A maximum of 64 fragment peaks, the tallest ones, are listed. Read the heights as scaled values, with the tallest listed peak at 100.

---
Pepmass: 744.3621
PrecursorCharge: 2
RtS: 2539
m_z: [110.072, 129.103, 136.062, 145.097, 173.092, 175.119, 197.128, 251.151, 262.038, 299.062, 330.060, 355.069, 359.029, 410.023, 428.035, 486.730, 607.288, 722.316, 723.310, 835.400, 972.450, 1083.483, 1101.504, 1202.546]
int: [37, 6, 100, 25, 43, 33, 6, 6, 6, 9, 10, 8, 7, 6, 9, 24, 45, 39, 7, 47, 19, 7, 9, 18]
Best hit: TALTEHLDTMAER, 0.99
Modified residues: none; Chemical formula: C61H102N18O23S; Theoretical neutral mass: 1486.7086 Da; Share of listed intensity explained: 67%; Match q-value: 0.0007
Ion assignments: 835.400: y7; 607.288: y5; 173.092: b2; 722.316: y6; 110.072: H immonium; 175.119: y1; 145.097: a2; 486.730: y8(2+); 972.450: y8; 1202.546: y10; 1101.504: y9; 1083.483: y9-H2O; 251.151: internal HL

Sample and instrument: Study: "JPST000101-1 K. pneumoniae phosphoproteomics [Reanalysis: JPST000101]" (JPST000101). The material is from Klebsiella pneumoniae. Conditions of this sample: extract: phosphopeptide enrichment. enzyme=trypsin. Spectra from TripleTOF 5600.